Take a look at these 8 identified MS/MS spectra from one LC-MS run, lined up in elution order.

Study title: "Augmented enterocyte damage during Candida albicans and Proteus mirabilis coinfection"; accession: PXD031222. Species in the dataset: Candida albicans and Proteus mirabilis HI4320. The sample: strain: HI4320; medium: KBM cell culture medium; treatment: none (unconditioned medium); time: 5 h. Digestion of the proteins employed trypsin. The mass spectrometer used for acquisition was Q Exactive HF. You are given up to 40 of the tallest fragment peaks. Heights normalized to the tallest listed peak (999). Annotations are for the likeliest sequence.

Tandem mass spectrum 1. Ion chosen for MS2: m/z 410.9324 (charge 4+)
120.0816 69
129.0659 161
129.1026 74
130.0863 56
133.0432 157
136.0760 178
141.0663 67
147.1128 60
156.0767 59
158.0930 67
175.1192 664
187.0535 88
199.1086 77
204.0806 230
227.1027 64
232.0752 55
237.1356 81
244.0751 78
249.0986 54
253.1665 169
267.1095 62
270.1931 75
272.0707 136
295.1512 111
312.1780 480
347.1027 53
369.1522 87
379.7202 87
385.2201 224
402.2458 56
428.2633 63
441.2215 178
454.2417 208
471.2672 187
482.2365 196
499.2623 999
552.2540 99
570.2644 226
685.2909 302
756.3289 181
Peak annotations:
y1	175.1192
y2	312.1780
y3	441.2215
y4	570.2644
y5	685.2909
y6	756.3289
b2	270.1931
b3	385.2201
b4	499.2623
y1-NH3	158.0930
y2-NH3	295.1512
y4-H2O	552.2540
b2-NH3	253.1665
b4-NH3	482.2365
a4	471.2672
int. PE-CO	199.1086
int. C[Carbamidomethyl]A-CO	204.0806
int. PE	227.1027
int. C[Carbamidomethyl]A	232.0752
int. EH-H2O	249.0986
int. EH	267.1095
int. C[Carbamidomethyl]AD	347.1027
C(cam) immonium	133.0432
Likeliest peptide: LRDNPEC[Carbamidomethyl]ADEEHR, very strong, 99%
Chemical formula: C64H101N23O26S | Backbone bonds with an ion: 9 of 12 | Source protein: Phosphoribosylformylglycinamidine synthase (purL, B4EZW3)

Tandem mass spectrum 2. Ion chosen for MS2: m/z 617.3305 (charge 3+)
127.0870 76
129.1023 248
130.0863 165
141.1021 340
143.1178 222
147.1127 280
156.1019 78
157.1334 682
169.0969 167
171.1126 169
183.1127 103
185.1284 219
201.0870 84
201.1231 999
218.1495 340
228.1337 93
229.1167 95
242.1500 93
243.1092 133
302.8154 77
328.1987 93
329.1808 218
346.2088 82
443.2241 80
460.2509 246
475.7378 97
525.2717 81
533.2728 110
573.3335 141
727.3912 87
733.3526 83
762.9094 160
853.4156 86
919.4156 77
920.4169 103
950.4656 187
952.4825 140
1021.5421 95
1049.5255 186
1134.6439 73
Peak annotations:
y1	147.1127
y2	218.1495
y3	346.2088
y4	460.2509
y5	573.3335
y14^2	727.3912
y15^2	762.9094
b2	229.1167
y1-H2O	129.1023
y1-NH3	130.0863
y3-H2O	328.1987
y3-NH3	329.1808
y4-NH3	443.2241
a2	201.1231
int. PA-CO	141.1021
int. AV-CO	143.1178
int. PA	169.0969
int. AV	171.1126
int. AE	201.0870
int. IN	228.1337
int. NQ	243.1092
Likeliest peptide: DLPAEERPAAGAVINQAK, strong, 90%
Chemical formula: C79H132N24O27 | Backbone bonds with an ion: 8 of 17 | Source protein: Phenylalanine--tRNA ligase alpha subunit (pheS, B4ETL0)

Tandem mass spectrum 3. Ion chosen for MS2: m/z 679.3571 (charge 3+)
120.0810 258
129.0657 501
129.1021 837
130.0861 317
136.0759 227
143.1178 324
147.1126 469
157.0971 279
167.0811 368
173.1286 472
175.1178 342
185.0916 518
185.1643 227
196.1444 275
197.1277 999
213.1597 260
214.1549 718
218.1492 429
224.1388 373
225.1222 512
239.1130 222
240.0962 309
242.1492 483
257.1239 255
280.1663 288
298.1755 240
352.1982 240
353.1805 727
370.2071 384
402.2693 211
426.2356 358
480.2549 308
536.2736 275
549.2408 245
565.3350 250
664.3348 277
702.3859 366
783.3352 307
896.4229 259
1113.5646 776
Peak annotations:
y1	147.1126
y2	218.1492
y4	402.2693
y5	565.3350
y6	702.3859
y10	1113.5646
b2	242.1492
b3	370.2071
y1-H2O	129.1021
y1-NH3	130.0861
b2-H2O	224.1388
b2-NH3	225.1222
b3-H2O	352.1982
b3-NH3	353.1805
b4-H2O	480.2549
b6-H2O	664.3348
a2	214.1549
int. PS-CO	157.0971
int. PS-H2O	167.0811
int. PS	185.0916
int. QQ	257.1239
int. PSI-H2O	280.1663
int. PSI	298.1755
int. QPSI	426.2356
int. PNEAH	549.2408
Y immonium	136.0759
Likeliest peptide: QLQQPSIQPNEAHYALAK, strong, 90%
Chemical formula: C90H142N26O28 | Backbone bonds with an ion: 8 of 17 | Source protein: NAD-dependent protein deacylase (npdA, B4EVF5)

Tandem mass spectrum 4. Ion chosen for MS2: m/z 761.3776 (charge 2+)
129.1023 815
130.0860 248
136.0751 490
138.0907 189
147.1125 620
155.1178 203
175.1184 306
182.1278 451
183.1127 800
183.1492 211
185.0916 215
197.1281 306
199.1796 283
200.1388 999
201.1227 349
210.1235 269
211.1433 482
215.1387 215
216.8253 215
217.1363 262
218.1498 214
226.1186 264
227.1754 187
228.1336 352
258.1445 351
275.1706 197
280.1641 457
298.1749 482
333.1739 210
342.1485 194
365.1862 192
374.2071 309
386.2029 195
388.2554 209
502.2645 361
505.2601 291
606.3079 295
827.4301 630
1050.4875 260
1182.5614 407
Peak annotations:
y1	147.1125
y2	275.1706
y4	505.2601
y5	606.3079
y9	1050.4875
b2	228.1336
y1-H2O	129.1023
y1-NH3	130.0860
y2-NH3	258.1445
y3-H2O	386.2029
b2-H2O	210.1235
b3-NH3	342.1485
a2	200.1388
Likeliest peptide: QVMLDDTLTTEQK, very strong, 99%
Chemical formula: C63H108N16O25S | Backbone bonds with an ion: 6 of 12 | Source protein: Transcriptional regulator (PMI2548, B4EXE7)

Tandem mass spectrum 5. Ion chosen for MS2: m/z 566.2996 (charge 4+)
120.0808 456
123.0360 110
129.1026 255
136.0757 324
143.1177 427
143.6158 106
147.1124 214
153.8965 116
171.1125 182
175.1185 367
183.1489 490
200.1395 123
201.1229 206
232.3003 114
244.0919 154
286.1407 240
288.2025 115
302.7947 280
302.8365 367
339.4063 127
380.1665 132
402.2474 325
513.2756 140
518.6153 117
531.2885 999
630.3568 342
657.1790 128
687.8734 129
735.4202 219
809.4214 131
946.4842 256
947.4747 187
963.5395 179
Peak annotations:
y1	175.1185
y2	288.2025
y3	402.2474
y4	531.2885
y5	630.3568
b7	809.4214
b8	946.4842
y4-H2O	513.2756
b2-NH3^2	120.0808
int. AV-CO	143.1177
int. AV	171.1125
int. EN	244.0919
Y immonium	136.0757
Likeliest peptide: RVFAYATHPIFSGNAVENIR, strong, 90%
Chemical formula: C103H156N30O28 | Backbone bonds with an ion: 7 of 19 | Source protein: Ribose-phosphate pyrophosphokinase (prsA, B4EVR3)

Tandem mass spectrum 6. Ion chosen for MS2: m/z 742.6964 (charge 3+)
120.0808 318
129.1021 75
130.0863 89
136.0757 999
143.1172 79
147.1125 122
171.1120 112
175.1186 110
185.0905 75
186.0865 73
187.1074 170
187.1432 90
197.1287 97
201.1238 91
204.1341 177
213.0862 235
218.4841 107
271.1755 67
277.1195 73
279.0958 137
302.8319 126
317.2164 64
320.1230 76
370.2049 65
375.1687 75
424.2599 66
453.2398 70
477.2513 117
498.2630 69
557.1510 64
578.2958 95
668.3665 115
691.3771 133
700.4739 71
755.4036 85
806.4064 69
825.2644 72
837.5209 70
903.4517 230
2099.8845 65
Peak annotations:
y1	147.1125
y2	204.1341
y3	317.2164
y4	477.2513
y5	578.2958
y6	691.3771
y7	806.4064
y8	903.4517
b2	171.1120
b8	668.3665
y1-H2O	129.1021
y1-NH3	130.0863
y2-NH3	187.1074
a2	143.1172
int. DP-CO	185.0905
int. GGA	186.0865
int. DP	213.0862
int. YD	279.0958
int. LTC[Carbamidomethyl]	375.1687
Y immonium	136.0757
Likeliest peptide: VALGGAQAYYDVDPDLTC[Carbamidomethyl]LGK, very strong, 99%
Chemical formula: C98H152N24O33S | Backbone bonds with an ion: 10 of 20 | Source protein: Glutamate-1-semialdehyde 2,1-aminomutase (hemL, B4EUE1)

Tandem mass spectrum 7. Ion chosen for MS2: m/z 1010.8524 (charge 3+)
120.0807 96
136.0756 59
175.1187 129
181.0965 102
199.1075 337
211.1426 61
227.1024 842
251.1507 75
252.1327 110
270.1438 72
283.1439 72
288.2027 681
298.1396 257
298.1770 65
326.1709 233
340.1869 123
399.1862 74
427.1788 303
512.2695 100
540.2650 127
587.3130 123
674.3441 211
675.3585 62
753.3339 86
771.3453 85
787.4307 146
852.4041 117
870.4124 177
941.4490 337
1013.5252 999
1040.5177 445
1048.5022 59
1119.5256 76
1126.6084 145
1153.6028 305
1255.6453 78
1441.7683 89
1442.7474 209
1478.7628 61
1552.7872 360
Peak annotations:
y1	175.1187
y2	288.2027
y5	587.3130
y6	674.3441
y7	787.4307
y9	1013.5252
y10	1126.6084
y11	1255.6453
y14	1552.7872
b2	251.1507
b7	771.3453
b8	870.4124
b9	941.4490
b10	1040.5177
b11	1153.6028
b14	1478.7628
b7-H2O	753.3339
b8-H2O	852.4041
int. PE-CO	199.1075
int. LP	211.1426
int. PE	227.1024
int. PEA	298.1396
int. ISP	298.1770
int. PEV	326.1709
int. LPE	340.1869
int. PEAE	427.1788
int. PEAEL	540.2650
Likeliest peptide: IHTSAC[Carbamidomethyl]TVAVLPEVPEAELPEISPSDLR, very strong, 99%
Chemical formula: C132H216N34O45S | Backbone bonds with an ion: 15 of 27 | Source protein: Peptide chain release factor 1 (prfA, B4EVR7)

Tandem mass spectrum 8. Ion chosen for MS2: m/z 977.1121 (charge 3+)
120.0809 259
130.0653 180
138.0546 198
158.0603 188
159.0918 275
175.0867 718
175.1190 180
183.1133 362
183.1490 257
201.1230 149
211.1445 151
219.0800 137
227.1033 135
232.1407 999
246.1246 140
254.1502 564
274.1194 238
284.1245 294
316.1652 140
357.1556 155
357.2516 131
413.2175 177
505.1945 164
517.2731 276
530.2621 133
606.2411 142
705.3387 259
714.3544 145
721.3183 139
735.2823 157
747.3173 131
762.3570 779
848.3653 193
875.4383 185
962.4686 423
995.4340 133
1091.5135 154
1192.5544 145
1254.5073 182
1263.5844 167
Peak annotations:
y1	175.1190
y2	232.1407
y5	517.2731
y7	705.3387
y8	762.3570
y9	875.4383
y10	962.4686
y11	1091.5135
y12	1192.5544
y13	1263.5844
b5	606.2411
b6	735.2823
b7	848.3653
b8	995.4340
b11	1254.5073
int. SL-H2O	183.1133
int. PI-CO	183.1490
int. SL	201.1230
int. PI	211.1445
int. PE	227.1033
int. W[Oxidation]A-CO	246.1246
int. W[Oxidation]A	274.1194
int. IW[Oxidation]	316.1652
int. PIW[Oxidation]	413.2175
int. PEYD	505.1945
int. PEYDEL	747.3173
F immonium	120.0809
W immonium	159.0918
Likeliest peptide: TPEYDELFSGDPIW[Oxidation]ATESLGGMGLDGR, strong, 85%; else TPEYDELFSGDP[Oxidation]IWATESLGGMGLDGR, very weak, 10%
The fragments leave the site open.
Chemical formula: C128H189N31O46S | Backbone bonds with an ion: 15 of 26 | Source protein: Formate acetyltransferase (pflB, B4EV98)